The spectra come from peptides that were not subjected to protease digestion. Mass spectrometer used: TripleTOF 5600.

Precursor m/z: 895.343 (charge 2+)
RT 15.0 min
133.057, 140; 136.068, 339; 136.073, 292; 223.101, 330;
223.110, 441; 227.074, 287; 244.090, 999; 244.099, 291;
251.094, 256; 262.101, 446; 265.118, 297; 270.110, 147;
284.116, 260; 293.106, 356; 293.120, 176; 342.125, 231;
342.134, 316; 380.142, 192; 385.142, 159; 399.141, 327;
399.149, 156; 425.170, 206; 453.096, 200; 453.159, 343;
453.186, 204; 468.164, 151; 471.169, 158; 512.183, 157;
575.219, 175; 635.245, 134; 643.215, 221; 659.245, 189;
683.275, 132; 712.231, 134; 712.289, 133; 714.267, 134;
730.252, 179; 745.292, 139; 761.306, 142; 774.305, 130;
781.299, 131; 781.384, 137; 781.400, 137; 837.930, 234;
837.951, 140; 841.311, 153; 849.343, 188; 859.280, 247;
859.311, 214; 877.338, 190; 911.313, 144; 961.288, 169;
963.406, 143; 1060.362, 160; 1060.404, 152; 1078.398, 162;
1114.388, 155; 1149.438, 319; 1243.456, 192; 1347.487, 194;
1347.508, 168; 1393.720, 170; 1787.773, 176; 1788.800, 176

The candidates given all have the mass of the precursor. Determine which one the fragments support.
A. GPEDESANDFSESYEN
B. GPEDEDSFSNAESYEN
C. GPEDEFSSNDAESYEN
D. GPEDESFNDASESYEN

It is B, GPEDEDSFSNAESYEN.

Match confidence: 0.99
Fragment matches:
y1	133.057
immonium Y	136.073
y2-H2O	244.090
y2	262.101
b3	284.116
internal PED	342.125
internal ESY	380.142
b4	399.149
y3	425.170
internal PEDE	471.169
y4	512.183
b6	643.215
b7-H2O	712.231
y6	712.289
b7	730.252
b8-H2O	859.311
b8	877.338
b10-H2O	1060.362
y9	1060.404
b10	1078.398
b11	1149.438
b13-H2O	1347.487